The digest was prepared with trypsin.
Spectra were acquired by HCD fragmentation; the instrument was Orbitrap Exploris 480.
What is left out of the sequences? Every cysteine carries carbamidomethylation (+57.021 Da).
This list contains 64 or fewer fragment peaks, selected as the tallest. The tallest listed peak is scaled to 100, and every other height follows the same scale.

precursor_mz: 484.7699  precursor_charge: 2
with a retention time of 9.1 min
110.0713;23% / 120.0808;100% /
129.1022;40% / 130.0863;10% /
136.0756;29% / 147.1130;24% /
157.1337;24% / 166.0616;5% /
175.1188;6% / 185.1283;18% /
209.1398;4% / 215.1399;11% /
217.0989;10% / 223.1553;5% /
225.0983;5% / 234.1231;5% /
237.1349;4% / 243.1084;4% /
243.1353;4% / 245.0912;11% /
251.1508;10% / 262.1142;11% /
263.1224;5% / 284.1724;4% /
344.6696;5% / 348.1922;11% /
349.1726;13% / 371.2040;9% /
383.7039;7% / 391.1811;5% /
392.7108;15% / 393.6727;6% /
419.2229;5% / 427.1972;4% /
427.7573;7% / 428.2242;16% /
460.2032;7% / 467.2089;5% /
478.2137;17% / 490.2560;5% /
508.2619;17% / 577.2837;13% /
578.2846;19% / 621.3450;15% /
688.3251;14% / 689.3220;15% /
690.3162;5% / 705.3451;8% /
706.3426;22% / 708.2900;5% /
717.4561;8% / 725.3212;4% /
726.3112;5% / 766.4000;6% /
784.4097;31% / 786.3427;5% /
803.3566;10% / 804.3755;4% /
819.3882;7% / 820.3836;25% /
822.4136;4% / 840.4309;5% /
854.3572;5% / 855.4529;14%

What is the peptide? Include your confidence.
LAYLHSHK
Est. probability: 99%

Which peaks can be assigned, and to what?
147.1130 y1 | 284.1724 y2 | 371.2040 y3 | 508.2619 y4 | 621.3450 y5 | 784.4097 y6 | 392.7108 y6++ | 855.4529 y7 | 428.2242 y7++ | 185.1283 b2 | 348.1922 b3 | 129.1022 y1-H2O | 130.0863 y1-NH3 | 490.2560 y4-H2O | 766.4000 y6-H2O | 383.7039 y6-H2O++ | 419.2229 y7-H2O++ | 157.1337 a2 | 110.0713 H immonium | 136.0756 Y immonium
Further peaks fit a co-eluting peptide: FNQVESDK, 2+, precursor 483.73. Ions: 349.1726 y3 | 478.2137 y4 | 577.2837 y5 | 705.3451 y6 | 819.3882 y7